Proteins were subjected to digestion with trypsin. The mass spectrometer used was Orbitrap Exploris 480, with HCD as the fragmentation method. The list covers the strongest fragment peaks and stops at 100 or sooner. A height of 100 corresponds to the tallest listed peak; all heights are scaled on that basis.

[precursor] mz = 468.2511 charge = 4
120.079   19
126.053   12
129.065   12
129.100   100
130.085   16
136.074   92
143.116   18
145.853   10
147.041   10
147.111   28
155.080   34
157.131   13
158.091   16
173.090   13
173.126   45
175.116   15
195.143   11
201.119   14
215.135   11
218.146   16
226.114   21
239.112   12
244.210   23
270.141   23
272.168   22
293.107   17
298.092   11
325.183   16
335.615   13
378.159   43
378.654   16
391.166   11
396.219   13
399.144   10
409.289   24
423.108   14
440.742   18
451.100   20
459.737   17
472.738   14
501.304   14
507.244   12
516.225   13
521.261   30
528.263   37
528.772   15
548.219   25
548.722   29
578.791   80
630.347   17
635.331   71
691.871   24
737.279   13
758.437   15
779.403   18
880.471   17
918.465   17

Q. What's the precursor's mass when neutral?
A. Multiplying (m/z − 1.00728) by 4 gives a neutral mass of 1868.975 Da.

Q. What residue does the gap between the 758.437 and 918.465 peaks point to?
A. Spacing 160.028 -> cysteine (C) with carbamidomethylation, residue mass 160.031.

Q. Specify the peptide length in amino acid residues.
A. Length: 16 residues.

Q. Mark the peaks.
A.
y1 +R: 175.116
y2 +P: 272.168
y4 +TK: 501.304
y5 +E: 630.347
y6 +K: 758.437
y7 +C[Carbamidomethyl]: 918.465
y7++: 459.737
y8++ +H: 528.263
y9++ +T: 578.791
y10++ +I: 635.331
y11++ +I: 691.871
y1-NH3: 158.091
a2: 173.090

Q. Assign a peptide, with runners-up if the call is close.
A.
1. EAISSIITHC[Carbamidomethyl]KETKPR | high

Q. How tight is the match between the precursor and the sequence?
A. The calculated m/z comes out at 468.2517, for an error of -1.4 ppm.